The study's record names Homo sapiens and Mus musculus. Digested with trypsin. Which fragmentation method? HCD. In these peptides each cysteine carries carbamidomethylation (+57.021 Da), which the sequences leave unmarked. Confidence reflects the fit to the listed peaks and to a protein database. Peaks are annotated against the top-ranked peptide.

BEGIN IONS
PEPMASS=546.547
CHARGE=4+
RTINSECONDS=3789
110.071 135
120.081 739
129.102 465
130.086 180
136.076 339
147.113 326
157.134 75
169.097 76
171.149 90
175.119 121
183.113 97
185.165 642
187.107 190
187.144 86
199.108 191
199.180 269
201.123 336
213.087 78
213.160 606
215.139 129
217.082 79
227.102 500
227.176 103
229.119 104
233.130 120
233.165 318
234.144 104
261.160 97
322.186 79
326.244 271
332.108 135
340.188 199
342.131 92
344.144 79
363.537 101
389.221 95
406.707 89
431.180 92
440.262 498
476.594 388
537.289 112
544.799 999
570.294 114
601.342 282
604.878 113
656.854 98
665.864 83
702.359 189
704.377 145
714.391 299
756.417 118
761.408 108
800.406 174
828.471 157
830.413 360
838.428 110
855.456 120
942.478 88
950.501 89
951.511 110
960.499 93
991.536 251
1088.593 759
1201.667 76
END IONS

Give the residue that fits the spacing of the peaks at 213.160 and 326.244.
The interval measures 113.084 and matches leucine or isoleucine (L/I), residue mass 113.084.

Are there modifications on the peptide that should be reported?
No modification to report.

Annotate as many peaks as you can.
147.113: y1 +K | 234.144: y2 +S | 828.471: y7 | 991.536: y8 +Y | 1088.593: y9 +P | 544.799: y9(2+) | 363.537: y9(3+) | 1201.667: y10 +L | 601.342: y10(2+) | 665.864: y11(2+) +E | 714.391: y12(2+) +P | 476.594: y12(3+) | 213.160: b2 +VL | 326.244: b3 +I | 756.417: b7 | 129.102: y1-18 | 130.086: y1-17 | 656.854: y11-18(2+) | 185.165: a2 | 169.097: internal VS-18 | 183.113: internal LS-18 | 187.107: internal VS | 199.108: internal PE-28 | 199.180: internal LI-28 | 201.123: internal LS | 213.087: internal DP | 217.082: internal SE | 227.102: internal PE | 227.176: internal LI | 332.108: internal SED | 340.188: internal PEL | 342.131: internal EDP | 431.180: internal VSED | 136.076: immonium Y

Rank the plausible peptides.
VLIVSEDPELPYMRPPLSK, confident, 99%

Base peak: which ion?
The signal at m/z 544.799 is annotated y9(2+): the last 9 residues (PYMRPPLSK), charge 2+.

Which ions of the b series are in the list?
b2, b3 and b7.